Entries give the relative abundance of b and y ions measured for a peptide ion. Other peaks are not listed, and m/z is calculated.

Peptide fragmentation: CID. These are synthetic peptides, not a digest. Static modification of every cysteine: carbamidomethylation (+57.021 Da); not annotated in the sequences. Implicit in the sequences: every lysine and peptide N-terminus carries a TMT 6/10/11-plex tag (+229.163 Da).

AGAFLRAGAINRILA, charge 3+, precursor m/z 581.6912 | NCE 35
203.1390; 95 "y2"
236.6657; 48 "y4²⁺"
301.2073; 143 "b1"
350.2292; 48 "y6²⁺"
358.2288; 143 "b2"
414.2585; 95 "y8²⁺"
423.2634; 809 "b6²⁺"
429.2659; 951 "b3"
458.7820; 143 "b7²⁺"
472.3242; 190 "y4"
487.2927; 285 "b8²⁺"
522.8112; 809 "b9²⁺"
527.8276; 285 "y10²⁺"
586.3671; 190 "y5"
636.3747; 476 "b11²⁺"
657.9039; 95 "y12²⁺"
689.4184; 428 "b5"
693.4224; 571 "y13²⁺"
699.4512; 428 "y6"
714.4253; 95 "b12²⁺"
721.9332; 571 "y14²⁺"
770.4883; 333 "y7"
827.5098; 809 "y8"
898.5469; 999 "y9"
1044.6152; 48 "b9"

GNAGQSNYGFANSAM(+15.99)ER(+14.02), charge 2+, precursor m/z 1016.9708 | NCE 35
287.1917; 30 "b1"
318.1772; 80 "y2"
401.2346; 440 "b2"
465.2126; 50 "y3"
472.2717; 529 "b3"
529.2932; 250 "b4"
536.2497; 80 "y4"
588.2611; 30 "y10²⁺"
623.2817; 140 "y5"
645.2826; 30 "y11²⁺"
657.3517; 899 "b5"
688.7986; 40 "y12²⁺"
737.3246; 190 "y6"
744.3838; 709 "b6"
752.8279; 20 "y13²⁺"
781.3386; 60 "y14²⁺"
808.3618; 280 "y7"
816.8572; 30 "y15²⁺"
858.4267; 969 "b7"
873.8787; 20 "y16²⁺"
955.4302; 370 "y8"
1021.4901; 410 "b8"
1078.5115; 450 "b9"
1175.5150; 270 "y10"
1225.5800; 999 "b10"
1289.5579; 220 "y11"
1296.6171; 699 "b11"
1376.5900; 460 "y12"
1410.6599; 549 "b12"
1497.6920; 430 "b13"
1504.6486; 100 "y13"
1561.6699; 340 "y14"
1568.7291; 410 "b14"
1632.7072; 140 "y15"
1715.7645; 70 "b15"
1746.7500; 70 "y16"
1844.8071; 370 "b16"

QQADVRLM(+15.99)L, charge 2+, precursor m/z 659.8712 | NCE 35
358.2288; 37 "b1"
464.2641; 37 "b6²⁺"
486.2874; 37 "b2"
557.3245; 37 "b3"
594.3239; 37 "b8²⁺"
647.3909; 611 "y5"
672.3514; 999 "b4"
771.4199; 19 "b5"
961.5135; 19 "y8"

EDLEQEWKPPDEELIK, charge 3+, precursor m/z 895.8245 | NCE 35
359.2128; 50 "b1"
376.2757; 150 "y1"
474.2397; 260 "b2"
489.3598; 60 "y2"
536.8080; 10 "y7²⁺"
585.3344; 200 "y8²⁺"
587.3238; 40 "b3"
602.4438; 70 "y3"
716.3664; 110 "b4"
731.4865; 70 "y4"
758.9060; 999 "b8²⁺"
763.9633; 80 "y9²⁺"
807.4324; 70 "b9²⁺"
844.4250; 90 "b5"
855.9588; 40 "b10²⁺"
857.0030; 190 "y10²⁺"
860.5291; 260 "y5"
913.4723; 270 "b11²⁺"
921.5243; 20 "y11²⁺"
973.4676; 150 "b6"
975.5560; 70 "y6"
977.9935; 60 "b12²⁺"
985.5536; 70 "y12²⁺"
1042.5149; 90 "b13²⁺"
1050.0748; 50 "y13²⁺"
1072.6088; 90 "y7"
1099.0569; 50 "b14²⁺"
1106.6169; 390 "y14²⁺"
1155.5989; 70 "b15²⁺"
1159.5469; 90 "b7"
1164.1304; 80 "y15²⁺"
1169.6615; 609 "y8"
1516.8048; 90 "b8"
1526.9194; 10 "y9"

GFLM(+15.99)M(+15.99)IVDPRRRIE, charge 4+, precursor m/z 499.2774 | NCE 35
261.1445; 10 "y2"
276.1717; 320 "y6³⁺"
385.2315; 20 "y9³⁺"
413.7539; 340 "y6²⁺"
417.2456; 20 "y3"
434.2601; 150 "b2"
471.2674; 130 "y7²⁺"
483.2551; 999 "y11³⁺"
520.8016; 230 "y8²⁺"
547.3442; 170 "b3"
569.9726; 10 "y13³⁺"
573.3467; 20 "y4"
577.3436; 140 "y9²⁺"
578.6550; 60 "b12³⁺"
616.3497; 50 "b13³⁺"
650.8613; 240 "y10²⁺"
694.3796; 50 "b4"
724.3790; 30 "y11²⁺"
841.4150; 40 "b5"
1168.5944; 40 "b8"